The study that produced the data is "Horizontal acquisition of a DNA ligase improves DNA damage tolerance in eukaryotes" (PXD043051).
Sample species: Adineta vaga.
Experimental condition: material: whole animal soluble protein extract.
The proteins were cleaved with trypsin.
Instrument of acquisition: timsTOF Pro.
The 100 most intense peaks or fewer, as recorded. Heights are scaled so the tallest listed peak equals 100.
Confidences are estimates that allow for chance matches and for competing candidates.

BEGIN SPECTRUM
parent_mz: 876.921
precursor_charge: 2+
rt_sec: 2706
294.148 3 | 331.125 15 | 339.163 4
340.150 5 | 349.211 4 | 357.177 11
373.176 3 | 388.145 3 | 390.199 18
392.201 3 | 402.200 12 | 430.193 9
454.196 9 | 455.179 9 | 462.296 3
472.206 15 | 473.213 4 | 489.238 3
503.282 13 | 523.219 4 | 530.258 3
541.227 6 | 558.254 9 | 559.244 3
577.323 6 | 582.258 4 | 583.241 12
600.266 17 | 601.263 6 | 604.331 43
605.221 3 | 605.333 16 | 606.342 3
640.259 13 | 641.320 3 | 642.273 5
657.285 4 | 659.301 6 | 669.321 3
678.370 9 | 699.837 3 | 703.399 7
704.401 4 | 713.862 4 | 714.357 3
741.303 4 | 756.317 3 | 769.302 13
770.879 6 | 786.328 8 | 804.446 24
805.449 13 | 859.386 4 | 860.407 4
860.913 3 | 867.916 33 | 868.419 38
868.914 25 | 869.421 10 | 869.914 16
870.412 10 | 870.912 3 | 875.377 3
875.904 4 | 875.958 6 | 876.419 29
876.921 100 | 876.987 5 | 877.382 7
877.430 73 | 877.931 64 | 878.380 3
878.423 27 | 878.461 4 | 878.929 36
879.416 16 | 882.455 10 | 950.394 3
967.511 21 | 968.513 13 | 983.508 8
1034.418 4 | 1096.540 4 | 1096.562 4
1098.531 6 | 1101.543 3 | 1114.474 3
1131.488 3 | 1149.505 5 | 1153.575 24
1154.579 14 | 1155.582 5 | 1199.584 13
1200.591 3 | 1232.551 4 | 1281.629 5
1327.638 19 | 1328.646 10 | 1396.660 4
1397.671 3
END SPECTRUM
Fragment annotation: 390.199 is y3 | 503.282 is y4 | 604.331 is y5 | 703.399 is y6 | 804.446 is y7 | 967.511 is y8 | 1096.562 is y9 | 1153.575 is y10 | 1281.629 is y11 | 641.320 is y11^2+ | 1396.660 is y12 | 357.177 is b3 | 472.206 is b4 | 600.266 is b5 | 657.285 is b6 | 786.328 is b7 | 1149.505 is b10 | 373.176 is y3-17 | 339.163 is b3-18 | 340.150 is b3-17 | 454.196 is b4-18 | 455.179 is b4-17 | 582.258 is b5-18 | 583.241 is b5-17 | 640.259 is b6-17 | 769.302 is b7-17 | 1131.488 is b10-18 | 1232.551 is b11-18 | 867.916 is parent-18^2+ | 876.921 is parent^2+ | 473.213 is b4 isotope | 605.333 is y5 isotope | 606.342 is y5 2nd isotope | 704.401 is y6 isotope | 805.449 is y7 isotope | 868.419 is parent-18^2+ isotope | 868.914 is parent-18^2+ 2nd isotope | 869.421 is parent-18^2+ 3rd isotope | 877.430 is parent^2+ isotope | 877.931 is parent^2+ 2nd isotope | 968.513 is y8 isotope | 1154.579 is y10 isotope | 1155.582 is y10 2nd isotope | 1397.671 is y12 isotope
Shortlist:
1. QDIDQGEYTVTINEK: uncertain, 50%
2. QDLDQGEYTVTINEK: uncertain, 50%
Observed mass: 1751.827 Da